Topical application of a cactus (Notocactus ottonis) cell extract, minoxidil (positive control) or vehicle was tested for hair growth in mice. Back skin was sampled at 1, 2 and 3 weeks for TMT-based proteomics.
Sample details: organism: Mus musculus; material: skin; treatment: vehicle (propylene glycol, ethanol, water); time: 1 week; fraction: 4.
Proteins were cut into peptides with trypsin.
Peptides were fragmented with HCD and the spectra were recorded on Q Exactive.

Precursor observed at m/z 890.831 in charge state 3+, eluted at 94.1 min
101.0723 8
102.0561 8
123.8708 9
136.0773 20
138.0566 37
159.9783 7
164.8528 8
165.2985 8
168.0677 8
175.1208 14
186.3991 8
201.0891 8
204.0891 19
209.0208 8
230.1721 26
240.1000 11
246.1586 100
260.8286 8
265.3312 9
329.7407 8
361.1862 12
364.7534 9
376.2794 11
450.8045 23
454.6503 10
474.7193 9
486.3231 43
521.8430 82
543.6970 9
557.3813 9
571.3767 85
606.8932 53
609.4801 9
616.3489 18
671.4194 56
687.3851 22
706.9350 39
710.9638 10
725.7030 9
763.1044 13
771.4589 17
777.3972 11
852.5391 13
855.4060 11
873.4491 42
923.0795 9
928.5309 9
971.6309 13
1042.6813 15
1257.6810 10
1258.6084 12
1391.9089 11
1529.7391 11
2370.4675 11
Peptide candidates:
#1 (+229.16)-AK(+229.16)LEAAVAEAEQQGEAALADAR | almost certain
Molecular formula: C108[13C]8H194N30[15N]2O39
Calculated mass: 2669.4390 Da
Share of listed intensity explained: 68%
Bonds covered: 15 of 21
Protein match: Keratin, type II cuticular Hb5 (Krt85, Q9Z2T6)
Observed mass: 2669.471 Da
Residues the ladder does not order: A1-K2, L3-E4, G14-E15, A17-A19
Fragment assignments: 175.12 -> y1 +R; 246.16 -> y2 +A; 361.19 -> y3 +D; 616.35 -> y6 +ALA; 687.39 -> y7 +A; 873.45 -> y9 +GE; 1258.61 -> y12 +EQQ; 1529.74 -> y15 +AEA; 329.74 -> b2^2 +(+229.16)-AK(+229.16); 450.80 -> b4^2 +LE; 971.63 -> b5 +A; 486.32 -> b5^2; 1042.68 -> b6 +A; 521.84 -> b6^2; 571.38 -> b7^2 +V; 606.89 -> b8^2 +A; 671.42 -> b9^2 +E; 706.94 -> b10^2 +A; 771.46 -> b11^2 +E; 201.09 -> int. EA; 101.07 -> imm. Q; 102.06 -> imm. E; 230.17 -> whole tag